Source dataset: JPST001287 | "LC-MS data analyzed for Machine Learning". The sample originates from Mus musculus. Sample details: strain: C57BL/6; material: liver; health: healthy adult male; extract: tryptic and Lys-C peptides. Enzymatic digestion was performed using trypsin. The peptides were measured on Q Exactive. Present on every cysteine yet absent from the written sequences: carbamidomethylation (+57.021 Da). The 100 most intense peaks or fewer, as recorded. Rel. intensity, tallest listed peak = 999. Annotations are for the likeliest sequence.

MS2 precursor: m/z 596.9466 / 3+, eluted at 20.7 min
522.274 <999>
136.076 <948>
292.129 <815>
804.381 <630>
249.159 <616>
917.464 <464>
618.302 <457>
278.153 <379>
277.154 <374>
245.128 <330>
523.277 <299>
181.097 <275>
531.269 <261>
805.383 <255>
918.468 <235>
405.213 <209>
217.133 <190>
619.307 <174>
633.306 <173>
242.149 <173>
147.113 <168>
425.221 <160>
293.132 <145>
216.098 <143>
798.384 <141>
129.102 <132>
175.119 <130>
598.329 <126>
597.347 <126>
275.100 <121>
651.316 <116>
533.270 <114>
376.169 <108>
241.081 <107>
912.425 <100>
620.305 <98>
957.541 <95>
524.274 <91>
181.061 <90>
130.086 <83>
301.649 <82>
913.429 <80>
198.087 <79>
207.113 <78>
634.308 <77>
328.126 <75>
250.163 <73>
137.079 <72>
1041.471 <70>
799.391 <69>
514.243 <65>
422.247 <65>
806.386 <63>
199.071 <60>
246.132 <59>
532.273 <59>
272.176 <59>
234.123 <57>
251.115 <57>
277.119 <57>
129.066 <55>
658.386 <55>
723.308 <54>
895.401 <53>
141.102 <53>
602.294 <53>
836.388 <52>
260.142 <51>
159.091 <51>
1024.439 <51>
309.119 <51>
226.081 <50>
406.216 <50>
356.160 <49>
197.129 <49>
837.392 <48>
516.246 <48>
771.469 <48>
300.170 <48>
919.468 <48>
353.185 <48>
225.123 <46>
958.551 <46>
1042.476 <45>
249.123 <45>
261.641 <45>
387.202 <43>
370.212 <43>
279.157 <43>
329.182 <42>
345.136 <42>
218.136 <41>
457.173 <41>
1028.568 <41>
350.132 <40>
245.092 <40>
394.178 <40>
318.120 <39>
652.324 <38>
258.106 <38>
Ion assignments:
129.102  y1-H2O
130.086  y1-NH3
136.076  imm(Y)
137.079  imm(Y) isotope
147.113  y1
198.087  internal QS-H2O
216.098  internal QS
217.133  internal PF-CO
218.136  internal PF-CO isotope
242.149  internal QL
245.128  internal PF
246.132  internal PF isotope
249.123  internal FE-CO
258.106  internal QE
260.142  y2-H2O
261.641  y4^2+
275.100  b2-NH3
277.119  internal FE
278.153  y2
279.157  y2 isotope
292.129  b2
293.132  b2 isotope
329.182  internal LQS
376.169  internal PFM
387.202  b3-H2O
405.213  b3
406.216  b3 isotope
425.221  y3
516.246  b4-NH3
522.274  y4
523.277  y4 isotope
533.270  b4
602.294  b5-H2O
633.306  y5-H2O
634.308  y5-H2O isotope
651.316  y5
652.324  y5 isotope
798.384  y6
799.391  y6 isotope
804.381  y13-H2O^2+
895.401  y7-NH3
912.425  y7
913.429  y7 isotope
1024.439  y8-NH3
1041.471  y8
1042.476  y8 isotope
Likeliest peptide: YQLQSQENFEPFMK - 99%
Calculated mass: 1787.8189 Da
Explained intensity: 57%
Backbone bonds with an ion: 11 of 13
Source protein: Fatty acid-binding protein, liver (Fabp1, P12710)